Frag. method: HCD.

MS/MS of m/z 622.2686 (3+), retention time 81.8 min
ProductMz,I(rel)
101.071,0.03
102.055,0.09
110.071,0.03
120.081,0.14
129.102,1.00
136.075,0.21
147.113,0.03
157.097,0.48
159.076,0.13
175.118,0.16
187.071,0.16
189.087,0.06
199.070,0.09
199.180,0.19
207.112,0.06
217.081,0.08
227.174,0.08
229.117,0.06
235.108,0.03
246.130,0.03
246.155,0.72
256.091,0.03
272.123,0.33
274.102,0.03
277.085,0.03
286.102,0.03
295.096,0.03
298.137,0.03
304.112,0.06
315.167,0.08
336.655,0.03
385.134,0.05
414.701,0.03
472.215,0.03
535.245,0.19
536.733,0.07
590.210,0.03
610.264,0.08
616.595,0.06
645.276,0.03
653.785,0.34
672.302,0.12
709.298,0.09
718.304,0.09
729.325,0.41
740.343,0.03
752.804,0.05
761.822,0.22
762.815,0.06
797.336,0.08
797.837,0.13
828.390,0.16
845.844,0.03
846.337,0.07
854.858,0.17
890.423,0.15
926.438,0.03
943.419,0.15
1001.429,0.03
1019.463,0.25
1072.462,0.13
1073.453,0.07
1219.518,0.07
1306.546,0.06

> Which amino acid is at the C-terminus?
Arginine, R.

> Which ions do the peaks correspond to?
175.118 (y1 +R), 246.155 (y2 +A), 535.245 (y5 +SSD), 672.302 (y6 +H), 336.655 (y6++), 729.325 (y7 +G), 828.390 (y8 +V), 414.701 (y8++), 943.419 (y9 +D), 472.215 (y9++), 1072.462 (y10 +E), 536.733 (y10++), 1219.518 (y11 +F), 610.264 (y11++), 1306.546 (y12 +S), 653.785 (y12++), 718.304 (y13++ +E), 761.822 (y14++ +S), 797.336 (y15++ +A), 854.858 (y16++ +D), 157.097 (b2 +GV), 272.123 (b3 +D), 709.298 (b14++), 752.804 (b15++ +S), 845.844 (b17++ +DA), 645.276 (y12-NH3++), 846.337 (y16-NH3++), 129.102 (a2), 616.595 (precursor-NH3+++), 159.076 (int AS), 187.071 (int DA), 189.087 (int SE-CO), 199.070 (int SE-H2O), 207.112 (int SF-CO), 217.081 (int SE), 235.108 (int SF), 256.091 (int DAS-H2O), 274.102 (int DAS), 286.102 (int SES-H2O), 304.112 (int SES), 102.055 (immonium E), 110.071 (immonium H), 120.081 (immonium F), 797.837 (y15++ isotope)

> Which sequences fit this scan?
GVDASESFEDVGHSSDAR, firm

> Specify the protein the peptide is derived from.
Cytochrome b5 type B (CYB5B, O43169), residues 71 to 88.

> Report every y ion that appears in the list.
y1, y2, y5, y6, y7, y8, y9, y10, y11, y12, y13, y14, y15 and y16.